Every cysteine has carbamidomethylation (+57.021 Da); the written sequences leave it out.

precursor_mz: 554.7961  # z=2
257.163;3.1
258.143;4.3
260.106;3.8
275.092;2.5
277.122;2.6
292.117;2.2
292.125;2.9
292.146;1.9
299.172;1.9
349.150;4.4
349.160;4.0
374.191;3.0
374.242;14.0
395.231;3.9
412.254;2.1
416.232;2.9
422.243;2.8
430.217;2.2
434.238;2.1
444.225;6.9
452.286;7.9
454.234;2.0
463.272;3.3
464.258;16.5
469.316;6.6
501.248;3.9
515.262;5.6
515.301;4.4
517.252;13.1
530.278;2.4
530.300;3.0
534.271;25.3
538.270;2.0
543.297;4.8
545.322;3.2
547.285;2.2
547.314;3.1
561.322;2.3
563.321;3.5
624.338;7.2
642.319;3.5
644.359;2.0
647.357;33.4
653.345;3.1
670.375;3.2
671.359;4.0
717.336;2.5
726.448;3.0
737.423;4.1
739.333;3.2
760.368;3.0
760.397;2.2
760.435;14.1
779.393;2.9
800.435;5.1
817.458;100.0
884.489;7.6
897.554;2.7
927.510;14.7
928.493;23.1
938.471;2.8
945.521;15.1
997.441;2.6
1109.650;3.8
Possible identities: {"YQGLLCVQK": "very strong"}
PTMs: only the fixed ones
Share of listed intensity explained: 61%
Cleavages seen: 6 of 8
Order taken from the database: V7-K9
Peaks accounted for: 257.163: y2-18, 258.143: y2-17, 260.106: internal-CV, 292.125: b2, 299.172: internal-QGL, 349.150: b3, 374.242: y3, 412.254: internal-QGLL, 444.225: b4-18, 501.248: internal-LCVQ, 517.252: y4-17, 534.271: y4, 647.357: y5, 717.336: b6-18, 760.435: y6, 800.435: y7-17, 817.458: y7, 928.493: y8-17, 945.521: y8

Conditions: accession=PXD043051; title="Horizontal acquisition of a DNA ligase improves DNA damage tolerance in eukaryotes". The sample was taken from Adineta vaga. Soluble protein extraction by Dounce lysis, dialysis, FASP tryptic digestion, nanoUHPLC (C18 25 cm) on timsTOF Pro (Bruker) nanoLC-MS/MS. Proteins were digested with trypsin. Instrument of acquisition: timsTOF Pro.